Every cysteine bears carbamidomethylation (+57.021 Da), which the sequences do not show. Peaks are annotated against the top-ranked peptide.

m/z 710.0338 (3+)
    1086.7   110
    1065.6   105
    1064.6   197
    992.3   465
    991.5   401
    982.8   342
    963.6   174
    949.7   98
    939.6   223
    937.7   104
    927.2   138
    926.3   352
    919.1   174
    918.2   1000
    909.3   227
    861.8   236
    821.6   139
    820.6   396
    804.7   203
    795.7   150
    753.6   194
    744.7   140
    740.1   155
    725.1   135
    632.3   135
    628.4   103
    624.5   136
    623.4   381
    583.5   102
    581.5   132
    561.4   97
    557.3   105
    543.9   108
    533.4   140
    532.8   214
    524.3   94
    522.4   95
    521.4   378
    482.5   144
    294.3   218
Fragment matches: 294.3 = y2+; 521.4 = y4+; 820.6 = y7+; 949.7 = y8+; 583.5 = y10++; 725.1 = y12++; 753.6 = y13++; 524.3 = b5+; 623.4 = b6+; 963.6 = b9+; 482.5 = b9++; 740.1 = b14++; 804.7 = b15++; 861.8 = b16++; 918.2 = b17++; 991.5 = b18++; 937.7 = y17-H2O++; 581.5 = b11-H2O++; 909.3 = b17-H2O++; 982.8 = b18-H2O++; 532.8 = y9++ or b10++; 1064.6 = y9+ or b10+; 522.4 = y4+ isotope; 624.5 = b6+ isotope; 821.6 = y7+ isotope
Leading candidate: HVISSVGPWTDELGENIFK
Match confidence: 0.99
Competing matches: none
Mods: none
Calculated mass: 2127.0637 Da
Mass error: +7.5 ppm
From protein: Glycerol-3-phosphate dehydrogenase (glpD, Q6MR87)
Protein's organism: Bdellovibrio bacteriovorus
Observed mass: 2127.080 Da
Stretches of unproven order: H1-S5, P8-W9, T10-D11, L13-G14

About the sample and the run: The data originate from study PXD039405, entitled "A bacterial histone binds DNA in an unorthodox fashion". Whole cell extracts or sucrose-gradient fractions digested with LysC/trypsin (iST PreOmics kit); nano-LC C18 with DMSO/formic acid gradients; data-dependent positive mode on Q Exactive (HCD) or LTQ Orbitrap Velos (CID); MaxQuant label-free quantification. Experimental condition: organism: Bdellovibrio bacteriovorus; material: cells; extract: sucrose gradient top fraction (soluble cytosolic proteins); method: LTQ Orbitrap Velos, CID, 120 min stepped gradient. Digestion was done with trypsin. Method used for fragmentation: CID. Low-resolution MS/MS; allow 0.5 m/z on fragment masses.